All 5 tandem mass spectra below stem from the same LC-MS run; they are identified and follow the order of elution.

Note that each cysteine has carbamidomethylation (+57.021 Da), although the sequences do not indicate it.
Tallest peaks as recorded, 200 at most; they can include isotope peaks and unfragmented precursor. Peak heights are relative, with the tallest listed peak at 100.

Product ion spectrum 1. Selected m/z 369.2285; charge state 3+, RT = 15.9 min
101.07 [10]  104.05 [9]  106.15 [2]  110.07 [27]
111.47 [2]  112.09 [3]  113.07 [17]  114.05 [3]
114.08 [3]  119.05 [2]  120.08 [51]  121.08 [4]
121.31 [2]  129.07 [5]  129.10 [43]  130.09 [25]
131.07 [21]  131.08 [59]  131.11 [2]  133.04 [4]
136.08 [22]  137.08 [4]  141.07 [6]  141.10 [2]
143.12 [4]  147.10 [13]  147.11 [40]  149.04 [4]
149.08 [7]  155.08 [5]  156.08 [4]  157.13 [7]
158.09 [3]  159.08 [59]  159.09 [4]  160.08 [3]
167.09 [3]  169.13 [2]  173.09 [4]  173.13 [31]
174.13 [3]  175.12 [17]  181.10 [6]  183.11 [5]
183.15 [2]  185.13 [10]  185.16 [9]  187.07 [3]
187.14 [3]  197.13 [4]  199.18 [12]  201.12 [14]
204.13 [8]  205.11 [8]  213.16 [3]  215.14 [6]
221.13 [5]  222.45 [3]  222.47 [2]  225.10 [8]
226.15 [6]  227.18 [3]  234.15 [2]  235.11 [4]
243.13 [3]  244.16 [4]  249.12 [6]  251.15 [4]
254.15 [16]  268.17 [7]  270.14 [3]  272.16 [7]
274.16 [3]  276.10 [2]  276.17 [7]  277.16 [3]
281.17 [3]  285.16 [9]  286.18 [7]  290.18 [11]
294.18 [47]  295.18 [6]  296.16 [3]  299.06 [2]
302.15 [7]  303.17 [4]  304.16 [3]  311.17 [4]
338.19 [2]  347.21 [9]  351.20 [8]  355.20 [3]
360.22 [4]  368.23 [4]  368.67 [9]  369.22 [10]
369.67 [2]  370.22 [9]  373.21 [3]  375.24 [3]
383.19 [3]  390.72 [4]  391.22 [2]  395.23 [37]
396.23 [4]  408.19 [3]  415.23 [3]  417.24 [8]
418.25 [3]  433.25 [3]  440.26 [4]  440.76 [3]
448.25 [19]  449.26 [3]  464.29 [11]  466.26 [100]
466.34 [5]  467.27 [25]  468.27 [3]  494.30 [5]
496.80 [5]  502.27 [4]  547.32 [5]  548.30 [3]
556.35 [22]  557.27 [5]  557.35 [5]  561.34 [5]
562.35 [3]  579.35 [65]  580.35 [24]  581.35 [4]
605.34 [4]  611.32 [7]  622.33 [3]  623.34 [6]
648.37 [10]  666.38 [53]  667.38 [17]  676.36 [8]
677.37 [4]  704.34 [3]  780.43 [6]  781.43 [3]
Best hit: ILVSHPVNVK, 0.90
Monoisotopic mass: 1104.6655 Da
Explained intensity: 15%
Backbone bonds with an ion: 7 of 9
Identified fragments: y(1)-18 at 129.10, y(1) at 147.11, imm H at 110.07, y(1)-17 at 130.09, y(5) at 556.35, a(2) at 199.18, y(6)(2+) at 347.21, y(7) at 780.43, y(5) isotope at 557.35, y(9)(2+) at 496.80, y(8)(2+) at 440.26, y(7)(2+) at 390.72, y(3) at 360.22, y(8)(2+) isotope at 440.76, b(2) at 227.18, y(7)(2+) isotope at 391.22

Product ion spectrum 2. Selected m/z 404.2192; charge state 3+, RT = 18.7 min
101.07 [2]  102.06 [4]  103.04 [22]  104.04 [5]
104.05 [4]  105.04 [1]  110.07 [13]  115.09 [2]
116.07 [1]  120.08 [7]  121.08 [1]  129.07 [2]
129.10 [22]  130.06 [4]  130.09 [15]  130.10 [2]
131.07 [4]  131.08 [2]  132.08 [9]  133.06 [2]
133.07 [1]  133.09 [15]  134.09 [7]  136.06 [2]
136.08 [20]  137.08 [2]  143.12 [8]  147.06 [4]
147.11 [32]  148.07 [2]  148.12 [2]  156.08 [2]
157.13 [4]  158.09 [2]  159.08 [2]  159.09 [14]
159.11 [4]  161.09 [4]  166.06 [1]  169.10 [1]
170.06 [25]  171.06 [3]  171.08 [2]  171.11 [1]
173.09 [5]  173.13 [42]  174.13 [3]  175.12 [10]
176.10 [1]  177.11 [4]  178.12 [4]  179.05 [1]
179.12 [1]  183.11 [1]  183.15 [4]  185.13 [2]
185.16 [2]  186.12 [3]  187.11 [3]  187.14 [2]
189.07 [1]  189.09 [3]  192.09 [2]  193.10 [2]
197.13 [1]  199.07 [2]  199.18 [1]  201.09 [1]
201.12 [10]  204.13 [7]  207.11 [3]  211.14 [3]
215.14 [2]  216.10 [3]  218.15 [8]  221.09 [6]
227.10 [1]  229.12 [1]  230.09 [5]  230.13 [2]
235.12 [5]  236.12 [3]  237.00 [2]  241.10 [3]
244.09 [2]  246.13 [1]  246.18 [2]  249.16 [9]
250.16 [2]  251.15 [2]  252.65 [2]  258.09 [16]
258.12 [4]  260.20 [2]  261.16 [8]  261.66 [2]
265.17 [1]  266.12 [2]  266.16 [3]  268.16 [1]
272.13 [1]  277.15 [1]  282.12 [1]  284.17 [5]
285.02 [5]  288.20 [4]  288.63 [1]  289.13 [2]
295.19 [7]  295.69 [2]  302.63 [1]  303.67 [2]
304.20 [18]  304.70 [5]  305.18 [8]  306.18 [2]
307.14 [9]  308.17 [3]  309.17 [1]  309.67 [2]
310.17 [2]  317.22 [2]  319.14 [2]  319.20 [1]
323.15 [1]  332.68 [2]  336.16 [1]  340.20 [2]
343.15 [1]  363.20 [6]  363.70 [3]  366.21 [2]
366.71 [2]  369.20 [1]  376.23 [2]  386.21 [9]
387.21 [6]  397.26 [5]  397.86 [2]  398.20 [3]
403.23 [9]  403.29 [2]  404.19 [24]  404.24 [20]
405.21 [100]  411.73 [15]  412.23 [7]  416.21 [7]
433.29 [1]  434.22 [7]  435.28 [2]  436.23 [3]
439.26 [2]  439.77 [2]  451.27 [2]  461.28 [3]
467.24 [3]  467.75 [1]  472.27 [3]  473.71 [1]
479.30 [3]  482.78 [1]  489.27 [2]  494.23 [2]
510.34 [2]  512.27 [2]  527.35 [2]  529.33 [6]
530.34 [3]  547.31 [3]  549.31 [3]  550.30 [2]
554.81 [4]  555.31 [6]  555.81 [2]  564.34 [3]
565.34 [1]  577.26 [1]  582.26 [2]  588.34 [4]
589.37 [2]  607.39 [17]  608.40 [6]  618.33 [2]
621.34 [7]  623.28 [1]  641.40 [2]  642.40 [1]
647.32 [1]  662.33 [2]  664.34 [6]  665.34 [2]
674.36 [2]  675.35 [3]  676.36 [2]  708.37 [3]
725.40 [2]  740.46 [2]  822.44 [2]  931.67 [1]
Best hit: GIHQLDIETGK, 0.99
Monoisotopic mass: 1209.6354 Da
Explained intensity: 16%
Backbone bonds with an ion: 9 of 10
Identified fragments: y(1) at 147.11, y(1)-18 at 129.10, y(1)-17 at 130.09, imm H at 110.07, y(3) at 305.18, a(2) at 143.12, y(2) at 204.13, y(4)-18 at 416.21, y(4) at 434.22, b(6) at 664.34, imm E at 102.06, b(4) at 436.23, y(2)-18 at 186.12, b(3) at 308.17, b(5) at 549.31, y(5) at 547.31, y(2)-17 at 187.11, b(6) isotope at 665.34, imm Q at 101.07, y(3) isotope at 306.18, y(6) at 662.33, y(1) isotope at 148.12, b(6)(2+) at 332.68, y(1)-18 isotope at 130.10, b(3) isotope at 309.17, b(2) at 171.11, b(6)-17 at 647.32

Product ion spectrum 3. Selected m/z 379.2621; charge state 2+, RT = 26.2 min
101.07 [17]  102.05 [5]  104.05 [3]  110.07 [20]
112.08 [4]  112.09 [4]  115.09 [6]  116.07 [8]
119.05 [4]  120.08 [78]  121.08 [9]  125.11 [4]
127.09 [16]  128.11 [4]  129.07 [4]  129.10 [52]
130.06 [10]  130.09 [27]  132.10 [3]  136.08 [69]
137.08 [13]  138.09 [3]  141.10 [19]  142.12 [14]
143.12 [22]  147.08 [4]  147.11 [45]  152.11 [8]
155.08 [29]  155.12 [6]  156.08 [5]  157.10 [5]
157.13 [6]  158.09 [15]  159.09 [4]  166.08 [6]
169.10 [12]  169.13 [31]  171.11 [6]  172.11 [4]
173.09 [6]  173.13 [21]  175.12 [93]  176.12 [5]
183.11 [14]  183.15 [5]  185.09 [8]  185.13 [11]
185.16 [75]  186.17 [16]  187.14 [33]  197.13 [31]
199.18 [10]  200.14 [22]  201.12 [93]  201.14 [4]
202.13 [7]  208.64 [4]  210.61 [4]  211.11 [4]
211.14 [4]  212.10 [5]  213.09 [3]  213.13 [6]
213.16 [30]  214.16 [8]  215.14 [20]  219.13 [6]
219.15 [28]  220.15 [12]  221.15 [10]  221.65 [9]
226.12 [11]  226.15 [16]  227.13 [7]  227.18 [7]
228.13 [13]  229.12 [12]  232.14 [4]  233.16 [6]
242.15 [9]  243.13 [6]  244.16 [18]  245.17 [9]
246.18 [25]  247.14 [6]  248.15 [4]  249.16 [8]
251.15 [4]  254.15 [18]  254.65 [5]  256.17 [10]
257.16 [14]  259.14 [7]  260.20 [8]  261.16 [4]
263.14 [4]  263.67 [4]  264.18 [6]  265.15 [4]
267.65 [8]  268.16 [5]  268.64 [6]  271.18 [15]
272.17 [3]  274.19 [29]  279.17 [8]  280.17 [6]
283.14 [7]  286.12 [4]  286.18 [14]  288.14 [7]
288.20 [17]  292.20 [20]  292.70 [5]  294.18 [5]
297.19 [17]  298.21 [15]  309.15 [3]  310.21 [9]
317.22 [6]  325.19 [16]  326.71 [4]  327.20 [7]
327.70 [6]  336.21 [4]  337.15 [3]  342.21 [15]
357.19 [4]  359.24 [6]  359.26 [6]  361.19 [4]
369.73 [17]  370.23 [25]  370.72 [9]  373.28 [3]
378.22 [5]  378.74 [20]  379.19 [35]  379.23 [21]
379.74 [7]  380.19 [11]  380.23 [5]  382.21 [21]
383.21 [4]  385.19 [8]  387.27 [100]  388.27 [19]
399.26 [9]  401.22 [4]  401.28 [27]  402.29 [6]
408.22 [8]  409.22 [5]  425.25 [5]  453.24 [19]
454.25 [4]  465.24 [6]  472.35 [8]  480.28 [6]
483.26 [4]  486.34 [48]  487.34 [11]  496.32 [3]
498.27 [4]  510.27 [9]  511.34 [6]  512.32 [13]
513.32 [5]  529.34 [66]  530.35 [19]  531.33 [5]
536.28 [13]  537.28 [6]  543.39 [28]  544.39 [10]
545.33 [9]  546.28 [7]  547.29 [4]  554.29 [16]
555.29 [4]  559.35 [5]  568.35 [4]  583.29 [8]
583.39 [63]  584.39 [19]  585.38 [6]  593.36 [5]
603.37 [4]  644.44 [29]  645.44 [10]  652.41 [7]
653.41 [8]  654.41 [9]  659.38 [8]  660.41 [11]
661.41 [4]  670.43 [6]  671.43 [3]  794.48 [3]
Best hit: LTALLVK, 0.85
Monoisotopic mass: 756.5109 Da
Explained intensity: 13%
Backbone bonds with an ion: 6 of 6
Identified fragments: y(1)-18 at 129.10, y(1) at 147.11, a(2) at 187.14, b(2)-18 at 197.13, y(6) at 644.44, y(5) at 543.39, y(1)-17 at 130.09, y(2) at 246.18, b(2) at 215.14, b(3) at 286.18, y(6) isotope at 645.44, y(5) isotope at 544.39, b(4) at 399.26, y(4) at 472.35, y(3) at 359.26

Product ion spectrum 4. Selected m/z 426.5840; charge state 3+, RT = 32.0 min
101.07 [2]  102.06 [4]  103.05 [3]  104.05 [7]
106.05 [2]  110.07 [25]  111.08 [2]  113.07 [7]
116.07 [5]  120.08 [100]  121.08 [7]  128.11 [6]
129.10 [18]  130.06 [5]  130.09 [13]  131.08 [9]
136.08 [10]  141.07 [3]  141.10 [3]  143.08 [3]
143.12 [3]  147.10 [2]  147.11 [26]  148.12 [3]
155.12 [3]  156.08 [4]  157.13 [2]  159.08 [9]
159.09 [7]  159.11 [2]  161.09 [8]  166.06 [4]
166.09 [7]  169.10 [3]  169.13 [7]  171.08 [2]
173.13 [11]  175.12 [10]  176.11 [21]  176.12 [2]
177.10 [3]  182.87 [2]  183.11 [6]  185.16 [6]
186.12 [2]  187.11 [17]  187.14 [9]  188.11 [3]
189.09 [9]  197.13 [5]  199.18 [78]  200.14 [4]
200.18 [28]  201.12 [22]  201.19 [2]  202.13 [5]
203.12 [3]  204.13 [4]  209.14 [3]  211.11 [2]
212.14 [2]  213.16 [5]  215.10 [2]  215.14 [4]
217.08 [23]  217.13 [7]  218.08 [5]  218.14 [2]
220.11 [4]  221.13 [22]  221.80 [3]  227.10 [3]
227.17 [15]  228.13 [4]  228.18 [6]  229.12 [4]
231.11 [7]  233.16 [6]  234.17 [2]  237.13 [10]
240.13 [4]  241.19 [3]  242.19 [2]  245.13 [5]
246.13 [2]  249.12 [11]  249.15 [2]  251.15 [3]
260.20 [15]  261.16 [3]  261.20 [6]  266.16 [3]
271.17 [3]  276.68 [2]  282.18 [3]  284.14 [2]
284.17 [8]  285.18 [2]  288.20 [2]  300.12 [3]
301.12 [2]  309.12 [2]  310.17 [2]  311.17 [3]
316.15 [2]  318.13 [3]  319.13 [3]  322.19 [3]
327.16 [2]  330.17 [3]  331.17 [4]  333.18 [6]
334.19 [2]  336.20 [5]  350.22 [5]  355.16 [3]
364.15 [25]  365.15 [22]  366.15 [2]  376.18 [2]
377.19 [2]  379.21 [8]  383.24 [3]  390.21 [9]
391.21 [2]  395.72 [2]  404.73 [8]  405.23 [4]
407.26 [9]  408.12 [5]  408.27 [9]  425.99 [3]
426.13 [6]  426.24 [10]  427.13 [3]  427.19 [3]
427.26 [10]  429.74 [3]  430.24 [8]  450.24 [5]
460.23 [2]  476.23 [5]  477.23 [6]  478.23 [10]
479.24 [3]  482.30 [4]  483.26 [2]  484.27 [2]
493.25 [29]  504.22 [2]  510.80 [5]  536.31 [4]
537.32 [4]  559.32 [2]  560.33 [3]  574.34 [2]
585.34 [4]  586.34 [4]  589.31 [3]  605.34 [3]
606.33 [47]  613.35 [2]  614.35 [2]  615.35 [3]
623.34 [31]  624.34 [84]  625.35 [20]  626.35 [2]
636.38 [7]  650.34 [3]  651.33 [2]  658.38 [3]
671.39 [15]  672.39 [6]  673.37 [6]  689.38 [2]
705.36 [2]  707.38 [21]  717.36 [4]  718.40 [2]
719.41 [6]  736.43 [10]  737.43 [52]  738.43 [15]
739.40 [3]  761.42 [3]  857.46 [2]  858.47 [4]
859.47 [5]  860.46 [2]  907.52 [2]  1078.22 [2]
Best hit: GTVIVHPAIWGK, 0.90
Monoisotopic mass: 1276.7292 Da
Explained intensity: 14%
Backbone bonds with an ion: 9 of 11
Identified fragments: y(1) at 147.11, imm H at 110.07, y(1)-18 at 129.10, y(2)-17 at 187.11, y(6) at 671.39, y(1)-17 at 130.09, b(2) at 159.08, a(2) at 131.08, y(3) at 390.21, y(7)(2+) at 404.73, imm W at 159.09, y(6) isotope at 672.39, y(6)(2+) at 336.20, y(9)(2+) at 510.80, b(3)-18 at 240.13, y(7)(2+) isotope at 405.23, y(2) at 204.13, y(1) isotope at 148.12, y(2)-17 isotope at 188.11, y(10)(2+) at 560.33, b(2)-18 at 141.07, y(3) isotope at 391.21, y(5) at 574.34, y(2)-18 at 186.12, y(8) at 907.52, imm H isotope at 111.08

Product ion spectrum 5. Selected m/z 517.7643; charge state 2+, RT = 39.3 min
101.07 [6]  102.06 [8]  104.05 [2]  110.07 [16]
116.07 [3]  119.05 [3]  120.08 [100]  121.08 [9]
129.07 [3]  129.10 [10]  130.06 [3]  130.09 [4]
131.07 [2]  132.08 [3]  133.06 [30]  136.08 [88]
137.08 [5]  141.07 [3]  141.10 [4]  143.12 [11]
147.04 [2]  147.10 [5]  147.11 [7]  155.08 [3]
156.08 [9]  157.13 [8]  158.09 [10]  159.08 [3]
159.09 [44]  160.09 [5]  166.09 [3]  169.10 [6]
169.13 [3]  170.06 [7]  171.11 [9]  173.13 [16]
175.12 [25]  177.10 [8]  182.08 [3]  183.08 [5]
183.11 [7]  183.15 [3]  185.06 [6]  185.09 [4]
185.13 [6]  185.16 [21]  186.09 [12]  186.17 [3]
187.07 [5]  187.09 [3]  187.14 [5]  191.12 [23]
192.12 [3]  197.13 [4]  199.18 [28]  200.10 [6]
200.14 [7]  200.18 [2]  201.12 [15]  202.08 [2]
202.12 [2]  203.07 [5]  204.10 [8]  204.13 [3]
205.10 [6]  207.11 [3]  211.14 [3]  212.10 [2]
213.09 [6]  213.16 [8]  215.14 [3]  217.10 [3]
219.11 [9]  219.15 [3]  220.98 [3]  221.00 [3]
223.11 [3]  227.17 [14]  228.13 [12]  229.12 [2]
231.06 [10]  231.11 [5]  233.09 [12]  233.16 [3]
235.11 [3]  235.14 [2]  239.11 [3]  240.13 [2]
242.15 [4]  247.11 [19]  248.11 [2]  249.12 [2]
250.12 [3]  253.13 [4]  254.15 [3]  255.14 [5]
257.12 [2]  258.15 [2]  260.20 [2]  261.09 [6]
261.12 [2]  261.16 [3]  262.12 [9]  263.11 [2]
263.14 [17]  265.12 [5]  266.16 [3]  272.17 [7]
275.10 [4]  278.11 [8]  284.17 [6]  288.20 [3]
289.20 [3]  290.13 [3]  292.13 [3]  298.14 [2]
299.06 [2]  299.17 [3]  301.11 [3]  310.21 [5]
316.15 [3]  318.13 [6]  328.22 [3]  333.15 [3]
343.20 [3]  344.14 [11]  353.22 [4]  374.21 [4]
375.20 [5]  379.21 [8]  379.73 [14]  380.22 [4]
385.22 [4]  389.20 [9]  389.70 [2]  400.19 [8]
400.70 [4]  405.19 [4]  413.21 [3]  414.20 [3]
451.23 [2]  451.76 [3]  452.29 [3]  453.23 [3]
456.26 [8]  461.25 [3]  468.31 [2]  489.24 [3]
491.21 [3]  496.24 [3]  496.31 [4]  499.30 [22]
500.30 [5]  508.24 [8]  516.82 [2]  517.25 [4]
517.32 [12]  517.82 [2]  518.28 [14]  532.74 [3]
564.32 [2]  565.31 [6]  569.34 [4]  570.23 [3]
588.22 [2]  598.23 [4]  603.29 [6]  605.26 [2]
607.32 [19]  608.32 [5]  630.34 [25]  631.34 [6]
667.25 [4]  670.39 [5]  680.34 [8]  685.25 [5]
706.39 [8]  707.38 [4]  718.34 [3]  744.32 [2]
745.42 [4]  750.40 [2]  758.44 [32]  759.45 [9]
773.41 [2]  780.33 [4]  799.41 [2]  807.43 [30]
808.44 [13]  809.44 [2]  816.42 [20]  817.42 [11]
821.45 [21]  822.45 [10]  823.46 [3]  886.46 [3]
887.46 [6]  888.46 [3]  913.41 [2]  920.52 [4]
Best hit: FAWMVQPR, 0.99
Monoisotopic mass: 1033.5168 Da
Explained intensity: 23%
Backbone bonds with an ion: 6 of 7
Identified fragments: imm F at 120.08, imm W at 159.09, y(5) at 630.34, y(1) at 175.12, a(2) at 191.12, y(4) at 499.30, y(6) at 816.42, y(6) isotope at 817.42, y(1)-17 at 158.09, b(2) at 219.11, imm F isotope at 121.08, y(2) at 272.17, y(7) at 887.46, imm Q at 101.07, y(5) isotope at 631.34, y(2)-17 at 255.14, imm W isotope at 160.09, b(3) at 405.19, a(2) isotope at 192.12, y(7) isotope at 888.46, imm M at 104.05

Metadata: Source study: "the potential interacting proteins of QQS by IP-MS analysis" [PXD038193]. The sample originates from Arabidopsis thaliana. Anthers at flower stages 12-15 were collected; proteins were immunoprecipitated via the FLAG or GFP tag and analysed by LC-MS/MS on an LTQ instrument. Cleavage enzyme: trypsin. Tandem mass spectra were obtained on LTQ by means of HCD fragmentation.